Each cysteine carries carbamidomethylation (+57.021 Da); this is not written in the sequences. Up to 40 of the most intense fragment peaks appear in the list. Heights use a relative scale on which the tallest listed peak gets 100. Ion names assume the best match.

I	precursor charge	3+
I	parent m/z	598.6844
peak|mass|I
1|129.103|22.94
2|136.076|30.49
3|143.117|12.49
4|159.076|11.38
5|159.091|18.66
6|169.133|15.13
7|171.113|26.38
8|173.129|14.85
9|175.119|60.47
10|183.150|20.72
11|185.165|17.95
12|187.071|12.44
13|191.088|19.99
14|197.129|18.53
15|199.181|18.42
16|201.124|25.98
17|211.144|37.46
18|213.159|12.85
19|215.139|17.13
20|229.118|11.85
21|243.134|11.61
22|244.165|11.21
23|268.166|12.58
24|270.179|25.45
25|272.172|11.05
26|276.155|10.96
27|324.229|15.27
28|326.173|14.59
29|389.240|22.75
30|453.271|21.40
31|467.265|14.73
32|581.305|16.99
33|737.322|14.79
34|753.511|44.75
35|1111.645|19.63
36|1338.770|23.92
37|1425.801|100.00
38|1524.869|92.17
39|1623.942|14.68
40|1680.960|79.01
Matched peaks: 175.119 (y1) | 753.511 (y6) | 1111.645 (y9) | 1338.770 (y11) | 1425.801 (y12) | 1524.869 (y13) | 1623.942 (y14) | 1680.960 (y15) | 171.113 (b2) | 270.179 (b3) | 143.117 (a2) | 169.133 (internal PV-CO) | 185.165 (internal VL-CO) | 197.129 (internal PV) | 201.124 (internal DL-CO) | 213.159 (internal VL) | 229.118 (internal DL) | 159.091 (immonium W)
Top hit: IGVVSNIGWDLRPVLR, 99%
Monoisotopic mass: 1793.0312 Da | Share of listed intensity explained: 62% | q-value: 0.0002 | Source protein: (S)-2-haloacid dehalogenase 4A (hdl IVa2, A0ABY3ZAF4) | Taxon: Streptomyces rimosus | Observed mass: 1793.031 Da | Stretches of unproven order: N6-I7, G8-D10, L11-L15

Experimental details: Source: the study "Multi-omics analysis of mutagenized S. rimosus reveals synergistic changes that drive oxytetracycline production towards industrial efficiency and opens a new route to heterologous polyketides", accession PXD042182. Origin (species): Streptomyces rimosus subsp. rimosus. Sample conditions: material: cells. Enzyme: trypsin. Acquisition was done on Q Exactive HF. These are deconvoluted peaks, so an ion of higher charge, the precursor included, can appear at its 1+ m/z.